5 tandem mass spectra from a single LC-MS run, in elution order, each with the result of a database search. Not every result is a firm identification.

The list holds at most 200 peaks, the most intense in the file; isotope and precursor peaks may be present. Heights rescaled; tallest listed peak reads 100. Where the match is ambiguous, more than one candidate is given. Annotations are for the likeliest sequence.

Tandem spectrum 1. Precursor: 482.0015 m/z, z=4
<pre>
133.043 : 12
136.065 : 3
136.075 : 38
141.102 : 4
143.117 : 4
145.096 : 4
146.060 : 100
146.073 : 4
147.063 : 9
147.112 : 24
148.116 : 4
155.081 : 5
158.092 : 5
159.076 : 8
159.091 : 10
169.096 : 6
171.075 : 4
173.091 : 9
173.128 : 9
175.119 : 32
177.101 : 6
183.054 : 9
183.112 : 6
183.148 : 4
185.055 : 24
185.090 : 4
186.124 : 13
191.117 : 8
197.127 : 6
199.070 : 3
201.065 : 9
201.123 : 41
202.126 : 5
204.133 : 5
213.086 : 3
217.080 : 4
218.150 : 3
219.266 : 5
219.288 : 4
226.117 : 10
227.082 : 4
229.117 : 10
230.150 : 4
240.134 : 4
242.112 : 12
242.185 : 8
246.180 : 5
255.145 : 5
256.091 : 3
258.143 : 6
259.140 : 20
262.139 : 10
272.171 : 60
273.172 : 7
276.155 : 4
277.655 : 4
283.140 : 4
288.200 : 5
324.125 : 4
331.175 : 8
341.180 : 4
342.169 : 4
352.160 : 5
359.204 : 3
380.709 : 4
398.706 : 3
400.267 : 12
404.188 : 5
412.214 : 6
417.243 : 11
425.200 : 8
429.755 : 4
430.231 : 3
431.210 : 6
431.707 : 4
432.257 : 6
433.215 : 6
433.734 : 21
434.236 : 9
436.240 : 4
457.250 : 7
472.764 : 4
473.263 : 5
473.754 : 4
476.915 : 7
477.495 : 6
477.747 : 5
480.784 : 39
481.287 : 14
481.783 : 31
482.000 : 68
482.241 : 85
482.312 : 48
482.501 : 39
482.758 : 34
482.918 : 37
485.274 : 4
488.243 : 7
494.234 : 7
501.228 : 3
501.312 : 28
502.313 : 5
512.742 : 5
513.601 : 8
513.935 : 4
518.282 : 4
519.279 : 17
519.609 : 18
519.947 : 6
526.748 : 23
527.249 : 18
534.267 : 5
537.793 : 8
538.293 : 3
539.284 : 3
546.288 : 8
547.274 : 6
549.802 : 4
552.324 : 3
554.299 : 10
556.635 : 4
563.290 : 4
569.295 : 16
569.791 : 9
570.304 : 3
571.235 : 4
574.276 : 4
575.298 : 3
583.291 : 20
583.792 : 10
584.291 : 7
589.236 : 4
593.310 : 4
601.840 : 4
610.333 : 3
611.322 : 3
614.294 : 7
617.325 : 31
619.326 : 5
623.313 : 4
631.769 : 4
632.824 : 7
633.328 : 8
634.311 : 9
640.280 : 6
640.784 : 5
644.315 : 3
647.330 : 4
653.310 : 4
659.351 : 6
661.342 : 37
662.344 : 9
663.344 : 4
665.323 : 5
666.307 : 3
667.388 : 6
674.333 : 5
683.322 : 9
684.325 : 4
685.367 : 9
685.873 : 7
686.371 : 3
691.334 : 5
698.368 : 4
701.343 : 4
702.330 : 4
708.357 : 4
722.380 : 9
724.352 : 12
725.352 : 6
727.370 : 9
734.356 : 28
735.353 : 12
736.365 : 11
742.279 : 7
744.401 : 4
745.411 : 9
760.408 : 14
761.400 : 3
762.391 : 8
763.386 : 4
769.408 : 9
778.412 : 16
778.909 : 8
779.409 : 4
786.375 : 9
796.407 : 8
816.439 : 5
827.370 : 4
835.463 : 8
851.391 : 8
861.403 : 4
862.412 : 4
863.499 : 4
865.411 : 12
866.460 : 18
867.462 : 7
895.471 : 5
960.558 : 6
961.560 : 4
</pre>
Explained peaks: 133.043 (Imm-C(cam)) | 158.092 (y1-NH3) | 159.091 (Imm-W) | 175.119 (y1) | 185.055 (b2) | 255.145 (y2-NH3) | 272.171 (y2) | 273.172 (y2 13C) | 283.140 (internal-N(-nh3)GK) | 331.175 (y5^2) | 352.160 (b4-H2O) | 380.709 (y6^2) | 400.267 (y3) | 457.250 (y11^3) | 477.495 (precursor-H2O^4) | 477.747 (precursor-NH3^4) | 482.000 (precursor^4) | 501.312 (y4) | 502.313 (y4 13C) | 519.279 (y12^3) | 519.609 (y12^3 13C) | 519.947 (y12^3 13C2) | 526.748 (b9^2) | 527.249 (b9^2 13C) | 549.802 (y9^2) | 583.291 (b10^2) | 583.792 (b10^2 13C) | 584.291 (b10^2 13C2) | 632.824 (b11^2) | 633.328 (b11^2 13C) | 644.315 (y5-NH3) | 661.342 (y5) | 662.344 (y5 13C) | 663.344 (y5 13C2) | 685.367 (y11^2) | 685.873 (y11^2 13C) | 686.371 (y11^2 13C2) | 760.408 (y6) | 769.408 (y12-H2O^2) | 778.412 (y12^2) | 778.909 (y12^2 13C) | 779.409 (y12^2 13C2) | 827.370 (b7)
Call: SN(-nh3)GKWDRPQIVC(cam)TKPR
Confidence: 70%
Competing matches: -

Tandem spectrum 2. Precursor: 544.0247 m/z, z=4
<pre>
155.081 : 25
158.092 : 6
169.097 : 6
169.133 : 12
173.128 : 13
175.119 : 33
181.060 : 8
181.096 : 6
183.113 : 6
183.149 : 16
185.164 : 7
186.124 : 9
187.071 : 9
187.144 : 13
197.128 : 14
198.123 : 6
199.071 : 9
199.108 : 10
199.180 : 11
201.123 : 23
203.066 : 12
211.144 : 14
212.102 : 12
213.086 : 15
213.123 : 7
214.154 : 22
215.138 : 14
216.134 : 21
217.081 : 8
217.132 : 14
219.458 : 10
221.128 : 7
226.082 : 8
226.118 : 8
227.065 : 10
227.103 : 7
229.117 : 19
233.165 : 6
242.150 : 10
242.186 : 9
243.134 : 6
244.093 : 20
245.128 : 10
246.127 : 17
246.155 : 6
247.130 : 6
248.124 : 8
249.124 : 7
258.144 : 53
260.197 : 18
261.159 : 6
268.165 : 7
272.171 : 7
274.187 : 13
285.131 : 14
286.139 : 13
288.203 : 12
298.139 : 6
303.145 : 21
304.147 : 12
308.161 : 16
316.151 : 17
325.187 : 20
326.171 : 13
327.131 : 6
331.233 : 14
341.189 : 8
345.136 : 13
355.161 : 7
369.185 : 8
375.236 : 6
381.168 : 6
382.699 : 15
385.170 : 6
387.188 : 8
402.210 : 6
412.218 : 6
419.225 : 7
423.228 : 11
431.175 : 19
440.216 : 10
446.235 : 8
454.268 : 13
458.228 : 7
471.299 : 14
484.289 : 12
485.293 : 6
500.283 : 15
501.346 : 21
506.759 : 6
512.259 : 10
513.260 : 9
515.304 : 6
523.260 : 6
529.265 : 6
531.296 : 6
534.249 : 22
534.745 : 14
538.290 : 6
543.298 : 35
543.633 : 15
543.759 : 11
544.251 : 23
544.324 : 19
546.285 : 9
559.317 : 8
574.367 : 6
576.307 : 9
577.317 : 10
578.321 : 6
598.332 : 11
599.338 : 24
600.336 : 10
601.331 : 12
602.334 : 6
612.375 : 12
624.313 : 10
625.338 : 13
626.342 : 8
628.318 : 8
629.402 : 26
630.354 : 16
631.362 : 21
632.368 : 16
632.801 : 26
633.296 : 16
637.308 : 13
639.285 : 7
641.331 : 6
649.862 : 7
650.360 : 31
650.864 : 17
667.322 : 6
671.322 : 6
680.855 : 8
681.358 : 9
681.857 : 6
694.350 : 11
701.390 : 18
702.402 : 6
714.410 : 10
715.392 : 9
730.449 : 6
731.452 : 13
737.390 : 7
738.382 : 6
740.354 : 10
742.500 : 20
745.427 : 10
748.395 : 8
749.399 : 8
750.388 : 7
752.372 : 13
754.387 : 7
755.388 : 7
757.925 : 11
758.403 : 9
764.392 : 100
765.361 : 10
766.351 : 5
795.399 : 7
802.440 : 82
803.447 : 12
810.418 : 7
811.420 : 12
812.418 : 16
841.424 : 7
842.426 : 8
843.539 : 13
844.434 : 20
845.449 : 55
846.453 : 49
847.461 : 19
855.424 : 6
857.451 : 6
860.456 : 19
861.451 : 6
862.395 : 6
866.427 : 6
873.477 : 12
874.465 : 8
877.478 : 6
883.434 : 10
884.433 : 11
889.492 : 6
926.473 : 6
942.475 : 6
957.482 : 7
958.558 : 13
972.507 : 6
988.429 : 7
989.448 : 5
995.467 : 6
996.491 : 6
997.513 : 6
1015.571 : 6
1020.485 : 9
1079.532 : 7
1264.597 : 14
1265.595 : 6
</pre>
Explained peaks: 155.081 (b2) | 158.092 (y1-NH3) | 175.119 (y1) | 288.203 (y2) | 446.235 (b10-NH3^2) | 529.265 (y4-NH3) | 546.285 (y4) | 632.801 (y10^2) | 745.427 (y6) | 795.399 (b9) | 842.426 (y7-H2O) | 860.456 (y7) | 866.427 (y15-NH3^2) | 1020.485 (y8) | 1264.597 (y10) | 1265.595 (y10 13C)
Call: PGPATDAGKIPFC(cam)DAKEEIR with an M+1 precursor
Confidence: 90%
Competing matches: -

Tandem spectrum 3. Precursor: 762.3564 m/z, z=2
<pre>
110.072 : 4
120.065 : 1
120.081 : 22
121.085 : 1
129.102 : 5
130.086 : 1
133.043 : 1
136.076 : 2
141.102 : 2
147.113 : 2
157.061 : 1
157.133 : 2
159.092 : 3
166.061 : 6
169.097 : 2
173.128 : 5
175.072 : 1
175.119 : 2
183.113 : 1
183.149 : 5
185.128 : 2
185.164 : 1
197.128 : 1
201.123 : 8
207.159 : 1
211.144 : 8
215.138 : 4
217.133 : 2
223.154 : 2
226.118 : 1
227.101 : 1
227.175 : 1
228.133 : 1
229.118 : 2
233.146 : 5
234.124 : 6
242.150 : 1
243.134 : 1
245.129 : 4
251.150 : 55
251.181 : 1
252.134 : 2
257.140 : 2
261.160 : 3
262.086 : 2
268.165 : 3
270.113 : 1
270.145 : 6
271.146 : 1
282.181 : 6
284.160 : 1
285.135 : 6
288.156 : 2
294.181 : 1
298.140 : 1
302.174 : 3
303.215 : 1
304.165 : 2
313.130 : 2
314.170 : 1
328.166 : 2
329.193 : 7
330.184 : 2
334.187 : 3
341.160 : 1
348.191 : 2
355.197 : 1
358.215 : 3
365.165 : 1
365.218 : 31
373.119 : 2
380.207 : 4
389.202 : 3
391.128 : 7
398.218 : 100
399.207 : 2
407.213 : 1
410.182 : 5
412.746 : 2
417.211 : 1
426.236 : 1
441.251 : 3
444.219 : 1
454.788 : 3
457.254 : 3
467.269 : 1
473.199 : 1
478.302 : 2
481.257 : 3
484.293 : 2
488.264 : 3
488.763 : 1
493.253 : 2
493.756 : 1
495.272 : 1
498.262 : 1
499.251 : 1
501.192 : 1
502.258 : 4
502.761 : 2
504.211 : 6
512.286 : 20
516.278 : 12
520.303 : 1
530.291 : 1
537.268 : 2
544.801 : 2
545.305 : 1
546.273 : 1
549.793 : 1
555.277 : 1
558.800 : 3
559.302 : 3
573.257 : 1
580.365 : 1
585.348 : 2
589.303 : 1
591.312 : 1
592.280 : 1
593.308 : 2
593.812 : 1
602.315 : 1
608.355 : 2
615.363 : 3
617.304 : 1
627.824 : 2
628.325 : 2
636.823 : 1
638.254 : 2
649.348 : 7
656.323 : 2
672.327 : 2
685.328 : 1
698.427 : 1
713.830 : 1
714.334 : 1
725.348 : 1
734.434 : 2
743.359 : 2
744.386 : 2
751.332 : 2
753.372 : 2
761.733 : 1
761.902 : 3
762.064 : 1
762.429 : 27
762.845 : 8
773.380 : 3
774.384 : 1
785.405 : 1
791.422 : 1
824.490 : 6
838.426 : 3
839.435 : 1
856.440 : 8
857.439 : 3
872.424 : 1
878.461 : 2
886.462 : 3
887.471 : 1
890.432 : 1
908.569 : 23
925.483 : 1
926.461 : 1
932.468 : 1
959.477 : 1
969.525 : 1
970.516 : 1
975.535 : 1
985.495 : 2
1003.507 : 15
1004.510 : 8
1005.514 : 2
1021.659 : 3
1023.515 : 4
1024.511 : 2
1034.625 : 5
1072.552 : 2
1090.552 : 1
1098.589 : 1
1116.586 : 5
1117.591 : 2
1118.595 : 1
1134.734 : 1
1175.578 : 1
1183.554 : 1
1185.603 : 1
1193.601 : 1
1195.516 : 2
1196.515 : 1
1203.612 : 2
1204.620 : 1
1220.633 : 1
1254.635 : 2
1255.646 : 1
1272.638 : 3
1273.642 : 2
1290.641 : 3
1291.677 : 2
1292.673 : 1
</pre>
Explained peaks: 110.072 (Imm-H) | 133.043 (Imm-C(cam)) | 159.092 (Imm-W) | 175.119 (y1) | 329.193 (y3) | 341.160 (b3) | 444.219 (y4) | 473.199 (a4) | 501.192 (b4) | 573.257 (y5) | 592.280 (y10^2) | 638.254 (b5) | 672.327 (y6) | 685.328 (y11^2) | 713.830 (y12^2) | 714.334 (y12^2 13C) | 751.332 (b6) | 773.380 (y7) | 774.384 (y7 13C) | 886.462 (y8) | 887.471 (y8 13C) | 1023.515 (y9) | 1024.511 (y9 13C) | 1183.554 (y10) | 1195.516 (b10) | 1196.515 (b10 13C)
Call: PGWC(cam)HLTVEDGPR
Confidence: 65%
Competing matches: -

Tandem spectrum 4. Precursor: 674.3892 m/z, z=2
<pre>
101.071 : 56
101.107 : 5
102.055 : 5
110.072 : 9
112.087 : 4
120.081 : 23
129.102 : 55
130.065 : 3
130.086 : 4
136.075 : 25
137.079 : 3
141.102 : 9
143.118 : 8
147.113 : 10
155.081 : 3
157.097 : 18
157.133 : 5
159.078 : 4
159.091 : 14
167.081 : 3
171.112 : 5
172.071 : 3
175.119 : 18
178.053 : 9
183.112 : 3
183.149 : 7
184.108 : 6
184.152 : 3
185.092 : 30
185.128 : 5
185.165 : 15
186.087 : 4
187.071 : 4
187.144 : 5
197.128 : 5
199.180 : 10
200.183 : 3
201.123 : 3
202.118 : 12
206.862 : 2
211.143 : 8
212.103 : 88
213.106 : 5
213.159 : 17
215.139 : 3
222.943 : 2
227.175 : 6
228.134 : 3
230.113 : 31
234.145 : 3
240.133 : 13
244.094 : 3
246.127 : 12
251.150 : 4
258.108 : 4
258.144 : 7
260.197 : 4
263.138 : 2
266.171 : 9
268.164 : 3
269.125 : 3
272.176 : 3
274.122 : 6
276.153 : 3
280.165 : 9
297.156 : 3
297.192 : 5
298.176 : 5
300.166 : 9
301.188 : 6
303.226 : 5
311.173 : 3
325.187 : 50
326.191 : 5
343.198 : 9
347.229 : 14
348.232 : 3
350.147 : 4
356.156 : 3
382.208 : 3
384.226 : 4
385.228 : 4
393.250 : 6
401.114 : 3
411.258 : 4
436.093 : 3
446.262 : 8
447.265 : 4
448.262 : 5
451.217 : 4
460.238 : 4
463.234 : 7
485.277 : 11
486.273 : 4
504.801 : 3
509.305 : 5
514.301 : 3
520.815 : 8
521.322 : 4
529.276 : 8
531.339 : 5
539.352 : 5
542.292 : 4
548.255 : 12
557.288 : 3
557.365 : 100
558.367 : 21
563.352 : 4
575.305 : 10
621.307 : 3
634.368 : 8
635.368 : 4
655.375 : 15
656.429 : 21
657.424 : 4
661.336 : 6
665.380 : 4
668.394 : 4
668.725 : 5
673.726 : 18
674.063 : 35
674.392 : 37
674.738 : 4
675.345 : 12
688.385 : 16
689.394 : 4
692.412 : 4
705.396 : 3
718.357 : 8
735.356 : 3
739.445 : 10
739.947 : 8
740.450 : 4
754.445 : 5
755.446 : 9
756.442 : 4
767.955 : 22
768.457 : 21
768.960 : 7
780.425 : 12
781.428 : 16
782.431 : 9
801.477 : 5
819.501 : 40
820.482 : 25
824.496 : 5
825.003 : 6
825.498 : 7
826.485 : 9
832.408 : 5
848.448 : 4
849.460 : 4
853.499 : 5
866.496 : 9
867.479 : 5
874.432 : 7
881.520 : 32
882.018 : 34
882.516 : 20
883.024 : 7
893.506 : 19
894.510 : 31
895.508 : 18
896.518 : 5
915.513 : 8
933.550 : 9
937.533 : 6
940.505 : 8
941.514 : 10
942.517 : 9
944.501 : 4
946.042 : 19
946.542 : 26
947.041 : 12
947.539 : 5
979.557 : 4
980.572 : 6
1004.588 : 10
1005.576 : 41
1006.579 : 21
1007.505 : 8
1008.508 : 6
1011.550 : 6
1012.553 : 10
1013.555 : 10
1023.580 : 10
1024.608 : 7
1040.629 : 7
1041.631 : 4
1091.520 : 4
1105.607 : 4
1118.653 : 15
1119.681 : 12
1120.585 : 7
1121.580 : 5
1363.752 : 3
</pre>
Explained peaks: 101.071 (a1) | 101.107 (Imm-K) | 129.102 (y1-H2O) | 130.086 (y1-NH3) | 136.075 (Imm-Y) | 137.079 (Imm-Y 13C) | 147.113 (y1) | 159.091 (Imm-W) | 202.118 (a2) | 212.103 (b2-H2O) | 213.106 (b2-H2O 13C) | 230.113 (b2) | 260.197 (y2) | 280.165 (internal-PLS-H2O) | 298.176 (internal-PLS) | 325.187 (b3-H2O) | 326.191 (b3-H2O 13C) | 343.198 (b3) | 347.229 (y3) | 348.232 (y3 13C) | 411.258 (internal-PLSL) | 463.234 (internal-LWY) | 529.276 (b4) | 539.352 (y5-H2O) | 557.365 (y5) | 558.367 (y5 13C) | 656.429 (y6) | 665.380 (precursor-H2O^2) | 819.501 (y7) | 1005.576 (y8) | 1006.579 (y8 13C) | 1118.653 (y9)
Call: (cam)-ATLWYVPLSLK
Confidence: 70%
Competing matches: -

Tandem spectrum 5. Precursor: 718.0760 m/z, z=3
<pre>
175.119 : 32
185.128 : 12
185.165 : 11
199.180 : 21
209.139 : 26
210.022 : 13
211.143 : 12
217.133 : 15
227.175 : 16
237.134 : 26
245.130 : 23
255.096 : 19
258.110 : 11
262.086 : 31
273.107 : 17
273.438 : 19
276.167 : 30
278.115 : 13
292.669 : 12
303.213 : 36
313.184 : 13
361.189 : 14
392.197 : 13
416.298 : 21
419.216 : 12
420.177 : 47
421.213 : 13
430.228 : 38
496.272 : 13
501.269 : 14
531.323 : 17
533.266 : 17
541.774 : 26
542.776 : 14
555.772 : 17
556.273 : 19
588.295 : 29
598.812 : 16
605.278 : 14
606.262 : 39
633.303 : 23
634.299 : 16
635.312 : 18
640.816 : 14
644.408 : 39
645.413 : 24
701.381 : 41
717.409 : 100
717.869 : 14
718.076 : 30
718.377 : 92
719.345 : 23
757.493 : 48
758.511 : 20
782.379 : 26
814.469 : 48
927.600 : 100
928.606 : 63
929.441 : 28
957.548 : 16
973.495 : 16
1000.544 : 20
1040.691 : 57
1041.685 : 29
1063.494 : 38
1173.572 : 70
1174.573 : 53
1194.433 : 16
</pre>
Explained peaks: 175.119 (y1) | 209.139 (a2) | 237.134 (b2) | 303.213 (y2) | 416.298 (y3) | 531.323 (y4) | 555.772 (b10^2) | 556.273 (b10^2 13C) | 640.816 (b12^2) | 644.408 (y5) | 645.413 (y5 13C) | 717.409 (precursor^3) | 757.493 (y6) | 927.600 (y8) | 928.606 (y8 13C) | 957.548 (y17^2) | 1040.691 (y9) | 1041.685 (y9 13C)
Call: HVGNKTEC(cam)ALLGLLLDLKR with an M+2 precursor
Confidence: 99%
Competing matches: -

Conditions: The sample was obtained from Homo sapiens. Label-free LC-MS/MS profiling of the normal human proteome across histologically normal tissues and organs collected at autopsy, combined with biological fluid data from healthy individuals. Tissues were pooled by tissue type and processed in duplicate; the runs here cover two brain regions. The sample: material: frontal cortex; clinical group: normal. Protein digestion was performed with trypsin. Acquired on Q Exactive HF with HCD.